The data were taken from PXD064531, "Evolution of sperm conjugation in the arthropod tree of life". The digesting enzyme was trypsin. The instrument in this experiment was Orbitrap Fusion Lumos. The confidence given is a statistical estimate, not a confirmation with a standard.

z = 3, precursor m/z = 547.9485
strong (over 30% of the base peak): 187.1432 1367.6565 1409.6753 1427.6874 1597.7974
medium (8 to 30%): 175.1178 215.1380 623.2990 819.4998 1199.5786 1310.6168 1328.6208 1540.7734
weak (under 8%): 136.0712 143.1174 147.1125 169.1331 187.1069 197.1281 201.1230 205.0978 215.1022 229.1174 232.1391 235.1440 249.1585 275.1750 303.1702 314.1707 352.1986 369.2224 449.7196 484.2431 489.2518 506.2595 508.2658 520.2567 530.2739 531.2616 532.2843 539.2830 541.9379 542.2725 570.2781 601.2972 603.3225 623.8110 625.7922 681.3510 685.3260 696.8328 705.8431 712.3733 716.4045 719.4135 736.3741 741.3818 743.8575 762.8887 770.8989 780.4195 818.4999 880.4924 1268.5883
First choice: TIVEFLGQIAYPPR with a calcium ion in place of two protons (+37.947 Da) (unlocalised) 90%
Source protein: Cytosol aminopeptidase (g.22071, A0A1B6F9Z0)
Location: 527-540
Measured neutral mass: 1640.824 Da
Assigned peaks: y12+ (1427.6874), a2+ (187.1432), y12-H2O+ (1409.6753), y11+ (1328.6208), y13+ (1540.7734), y1+ (175.1178), y11-H2O+ (1310.6168), b2+ (215.1380), y5+ (603.3225), parent-NH3+++ (542.2725), y3+ (369.2224), y6+ (716.4045), y4+ (532.2843), y3-NH3+ (352.1986), b2-H2O+ (197.1281), parent-H2O+++ (541.9379)